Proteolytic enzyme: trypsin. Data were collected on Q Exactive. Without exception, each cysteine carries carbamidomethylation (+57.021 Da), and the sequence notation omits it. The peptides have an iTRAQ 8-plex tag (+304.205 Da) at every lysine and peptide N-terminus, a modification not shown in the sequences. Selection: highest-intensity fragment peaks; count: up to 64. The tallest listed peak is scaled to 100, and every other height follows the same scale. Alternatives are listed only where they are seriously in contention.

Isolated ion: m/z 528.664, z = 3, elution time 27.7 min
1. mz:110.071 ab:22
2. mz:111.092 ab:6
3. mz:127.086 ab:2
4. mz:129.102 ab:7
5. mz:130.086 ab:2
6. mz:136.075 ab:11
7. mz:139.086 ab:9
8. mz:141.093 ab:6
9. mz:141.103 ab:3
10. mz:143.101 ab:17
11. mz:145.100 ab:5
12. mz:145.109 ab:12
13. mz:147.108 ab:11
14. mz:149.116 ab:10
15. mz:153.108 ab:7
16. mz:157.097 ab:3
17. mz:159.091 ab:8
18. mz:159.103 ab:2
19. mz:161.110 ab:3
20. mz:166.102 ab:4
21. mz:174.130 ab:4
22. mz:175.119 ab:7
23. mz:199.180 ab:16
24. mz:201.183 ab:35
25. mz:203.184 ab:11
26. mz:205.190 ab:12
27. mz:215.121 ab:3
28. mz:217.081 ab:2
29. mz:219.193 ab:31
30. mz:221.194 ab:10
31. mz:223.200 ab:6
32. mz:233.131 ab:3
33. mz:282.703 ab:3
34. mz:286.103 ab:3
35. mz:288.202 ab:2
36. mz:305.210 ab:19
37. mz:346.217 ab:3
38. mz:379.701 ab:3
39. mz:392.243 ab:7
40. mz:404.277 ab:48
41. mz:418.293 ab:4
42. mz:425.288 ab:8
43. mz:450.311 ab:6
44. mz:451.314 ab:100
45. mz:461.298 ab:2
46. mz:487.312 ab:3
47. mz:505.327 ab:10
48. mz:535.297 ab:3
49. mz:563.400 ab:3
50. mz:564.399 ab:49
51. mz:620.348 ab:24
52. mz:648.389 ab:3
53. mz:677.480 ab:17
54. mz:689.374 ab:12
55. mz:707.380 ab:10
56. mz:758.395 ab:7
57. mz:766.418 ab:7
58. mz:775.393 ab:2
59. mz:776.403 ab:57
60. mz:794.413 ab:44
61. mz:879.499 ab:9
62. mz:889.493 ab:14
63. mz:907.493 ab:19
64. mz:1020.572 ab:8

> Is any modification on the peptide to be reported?
No, there is none to report.

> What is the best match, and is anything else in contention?
* VTDSSIIIK (very strong)

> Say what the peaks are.
  217.081 int TD
  282.703 y2²⁺
  305.210 cleaved tag
  404.277 b1
  451.314 y1
  487.312 b2-H2O
  505.327 b2
  564.399 y2
  620.348 b3
  677.480 y3
  689.374 b4-H2O
  707.380 b4
  766.418 a5
  776.403 b5-H2O
  794.413 b5
  879.499 a6
  889.493 b6-H2O
  907.493 b6
  1020.572 b7